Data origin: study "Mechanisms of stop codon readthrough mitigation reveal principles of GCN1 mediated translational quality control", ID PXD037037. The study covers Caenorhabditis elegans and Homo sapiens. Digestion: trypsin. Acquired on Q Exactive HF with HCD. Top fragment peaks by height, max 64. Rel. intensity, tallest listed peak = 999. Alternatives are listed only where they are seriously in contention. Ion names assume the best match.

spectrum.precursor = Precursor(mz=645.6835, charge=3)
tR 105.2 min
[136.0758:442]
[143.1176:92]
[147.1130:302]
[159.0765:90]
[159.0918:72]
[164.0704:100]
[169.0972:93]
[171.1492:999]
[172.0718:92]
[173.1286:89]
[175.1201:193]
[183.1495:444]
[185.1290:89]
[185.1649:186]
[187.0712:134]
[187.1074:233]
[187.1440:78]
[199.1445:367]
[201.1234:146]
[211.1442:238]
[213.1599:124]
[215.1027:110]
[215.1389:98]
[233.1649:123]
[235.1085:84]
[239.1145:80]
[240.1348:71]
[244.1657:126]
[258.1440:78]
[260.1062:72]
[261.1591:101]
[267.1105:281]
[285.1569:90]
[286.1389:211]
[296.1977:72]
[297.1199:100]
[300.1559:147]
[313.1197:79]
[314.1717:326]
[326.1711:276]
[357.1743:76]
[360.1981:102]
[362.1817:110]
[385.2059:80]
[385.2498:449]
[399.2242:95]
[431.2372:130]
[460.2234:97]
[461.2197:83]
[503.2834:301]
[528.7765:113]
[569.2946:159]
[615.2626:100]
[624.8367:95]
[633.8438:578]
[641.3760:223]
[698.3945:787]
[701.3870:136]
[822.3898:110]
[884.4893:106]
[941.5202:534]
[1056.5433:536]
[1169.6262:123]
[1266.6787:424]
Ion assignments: 175.1201 = y(1), 360.1981 = y(3), 431.2372 = y(4), 641.3760 = y(6), 698.3945 = y(7), 884.4893 = y(8), 941.5202 = y(9), 1056.5433 = y(10), 528.7765 = y(10)²⁺, 1169.6262 = y(11), 1266.6787 = y(12), 633.8438 = y(12)²⁺, 199.1445 = b(2), 314.1717 = b(3), 385.2059 = b(4), 624.8367 = y(12)-H2O²⁺, 171.1492 = a(2), 159.0765 = int. DA-CO, 172.0718 = int. GN, 183.1495 = int. PI-CO, 185.1290 = int. AL, 187.0712 = int. DA, 187.1074 = int. VD-CO, 211.1442 = int. PI, 215.1027 = int. VD, 285.1569 = int. LGN, 286.1389 = int. VDA, 300.1559 = int. DAL, 326.1711 = int. PID, 357.1743 = int. DALG, 399.2242 = int. VDAL, 569.2946 = int. PIDGK(cm)
Candidate: VVDALGNPIDGK(cm)GPIANAR, probability 0.75 or another sequence or form, probability 0.25